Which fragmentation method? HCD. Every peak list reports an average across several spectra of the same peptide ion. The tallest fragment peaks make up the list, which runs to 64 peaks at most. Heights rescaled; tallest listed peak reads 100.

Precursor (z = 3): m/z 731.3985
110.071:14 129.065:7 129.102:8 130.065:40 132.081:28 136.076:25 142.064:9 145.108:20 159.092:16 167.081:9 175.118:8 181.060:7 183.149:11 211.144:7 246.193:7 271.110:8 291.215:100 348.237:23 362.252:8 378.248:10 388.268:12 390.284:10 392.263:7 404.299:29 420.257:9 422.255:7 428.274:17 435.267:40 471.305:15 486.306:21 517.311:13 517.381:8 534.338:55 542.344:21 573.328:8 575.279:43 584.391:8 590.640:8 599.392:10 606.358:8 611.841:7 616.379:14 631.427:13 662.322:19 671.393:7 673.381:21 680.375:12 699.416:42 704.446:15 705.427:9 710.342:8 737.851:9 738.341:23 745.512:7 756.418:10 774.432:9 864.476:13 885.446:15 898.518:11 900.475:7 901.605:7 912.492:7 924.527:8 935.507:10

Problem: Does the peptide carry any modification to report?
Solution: Yes. Modification entry: an iTRAQ 4-plex tag on the N-terminus, carbamidomethylation on C13 and an iTRAQ 4-plex tag on K19.

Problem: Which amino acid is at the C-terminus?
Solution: K, lysine.

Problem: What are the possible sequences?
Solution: [iTRAQ4plex]-IGVGAMTWSPLAC[Carbamidomethyl]GIVSGK[iTRAQ4plex] (99%)

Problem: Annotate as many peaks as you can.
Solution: whole tag = 145.108; imm(W) = 159.092; y1 = 291.215; y2 = 348.237; y3 = 435.267; b4 = 471.305; y4-NH3 = 517.311; y4 = 534.338; b5 = 542.344; y10²⁺ = 573.328; b6 = 673.381; y6 = 704.446; b7-H2O = 756.418; b7 = 774.432; y7 = 864.476; y8 = 935.507

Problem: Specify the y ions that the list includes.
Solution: y1, y2, y3, y4, y6, y7, y8 and y10.

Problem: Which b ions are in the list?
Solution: b4, b5, b6 and b7.

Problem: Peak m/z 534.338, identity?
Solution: m/z 534.338 represents y4, namely the last 4 residues (VSGK), charge 1+.